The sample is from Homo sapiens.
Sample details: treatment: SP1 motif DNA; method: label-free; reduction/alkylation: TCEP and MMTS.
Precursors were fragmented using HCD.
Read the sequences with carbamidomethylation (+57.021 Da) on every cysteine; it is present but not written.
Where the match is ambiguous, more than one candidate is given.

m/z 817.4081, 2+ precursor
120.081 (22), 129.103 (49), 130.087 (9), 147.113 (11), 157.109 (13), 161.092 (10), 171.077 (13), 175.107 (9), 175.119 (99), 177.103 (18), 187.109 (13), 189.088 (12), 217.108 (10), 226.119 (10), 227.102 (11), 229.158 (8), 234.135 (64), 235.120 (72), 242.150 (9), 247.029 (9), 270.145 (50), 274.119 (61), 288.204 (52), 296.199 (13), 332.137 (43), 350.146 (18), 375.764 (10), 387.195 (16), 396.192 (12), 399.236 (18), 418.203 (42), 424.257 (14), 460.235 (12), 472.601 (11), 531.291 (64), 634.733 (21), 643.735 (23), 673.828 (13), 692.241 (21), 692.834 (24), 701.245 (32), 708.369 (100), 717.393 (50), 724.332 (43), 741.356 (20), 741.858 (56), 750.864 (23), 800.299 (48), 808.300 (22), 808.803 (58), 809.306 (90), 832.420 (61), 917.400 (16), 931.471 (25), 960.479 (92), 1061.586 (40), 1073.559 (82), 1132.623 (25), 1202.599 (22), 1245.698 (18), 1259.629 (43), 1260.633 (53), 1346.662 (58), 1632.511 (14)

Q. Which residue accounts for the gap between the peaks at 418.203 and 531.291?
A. The gap equals 113.088 and corresponds to leucine or isoleucine (L/I), which has a residue mass of 113.084.

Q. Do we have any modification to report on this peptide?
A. No.

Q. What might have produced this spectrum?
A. STVSGELQDSVLQDR [very high]

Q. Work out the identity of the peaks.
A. 175.119 (y(1)); 418.203 (y(3)); 531.291 (y(4)); 717.393 (y(6)); 832.420 (y(7)); 960.479 (y(8)); 1073.559 (y(9)); 1202.599 (y(10)); 1259.629 (y(11)); 1346.662 (y(12)); 673.828 (y(12)++); 189.088 (b(2)); 157.109 (y(1)-H2O); 171.077 (b(2)-H2O); 270.145 (b(3)-H2O); 161.092 (a(2)); 1260.633 (y(11) iso1)

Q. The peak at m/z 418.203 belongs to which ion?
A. The ion y(3) gives the peak at m/z 418.203; it corresponds to the last 3 residues (QDR), charge 1+.

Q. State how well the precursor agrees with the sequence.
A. Theoretical m/z = 817.4050, thus error = +3.8 ppm.

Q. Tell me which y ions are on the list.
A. y1, y3, y4, y6, y7, y8, y9, y10, y11 and y12.